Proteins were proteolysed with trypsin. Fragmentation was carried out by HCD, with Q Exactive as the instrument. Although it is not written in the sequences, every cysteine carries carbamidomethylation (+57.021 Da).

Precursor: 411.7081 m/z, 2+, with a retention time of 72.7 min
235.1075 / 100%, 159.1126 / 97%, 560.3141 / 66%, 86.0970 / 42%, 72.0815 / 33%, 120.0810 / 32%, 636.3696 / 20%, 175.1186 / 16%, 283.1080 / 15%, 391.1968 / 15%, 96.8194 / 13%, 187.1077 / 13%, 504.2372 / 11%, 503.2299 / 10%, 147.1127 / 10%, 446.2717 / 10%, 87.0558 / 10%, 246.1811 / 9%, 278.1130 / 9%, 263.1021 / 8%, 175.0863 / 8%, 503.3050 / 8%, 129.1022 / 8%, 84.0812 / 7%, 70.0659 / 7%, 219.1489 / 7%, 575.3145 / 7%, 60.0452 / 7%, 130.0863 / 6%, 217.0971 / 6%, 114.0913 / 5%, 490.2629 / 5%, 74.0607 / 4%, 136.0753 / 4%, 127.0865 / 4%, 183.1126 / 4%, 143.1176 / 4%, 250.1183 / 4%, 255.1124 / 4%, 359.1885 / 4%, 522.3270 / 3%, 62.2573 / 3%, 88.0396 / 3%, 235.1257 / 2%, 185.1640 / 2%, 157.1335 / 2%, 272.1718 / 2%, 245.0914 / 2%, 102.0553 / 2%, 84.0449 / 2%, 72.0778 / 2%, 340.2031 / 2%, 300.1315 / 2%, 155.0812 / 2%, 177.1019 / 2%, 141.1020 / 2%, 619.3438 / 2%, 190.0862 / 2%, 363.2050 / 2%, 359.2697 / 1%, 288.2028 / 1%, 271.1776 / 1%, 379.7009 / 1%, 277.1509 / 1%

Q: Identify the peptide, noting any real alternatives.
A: DFGGSALR [good]

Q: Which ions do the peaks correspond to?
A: Imm-S at 60.0452; Imm-L/I at 86.0970; a1 at 88.0396; Imm-F at 120.0810; y1 at 175.1186; a2 at 235.1075; b2-H2O at 245.0914; b2 at 263.1021; y2-NH3 at 271.1776; y2 at 288.2028; y4 at 446.2717; y6 at 560.3141

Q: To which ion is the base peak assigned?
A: At m/z 235.1075: a2, corresponding to the first 2 residues (DF), charge 1+, minus CO.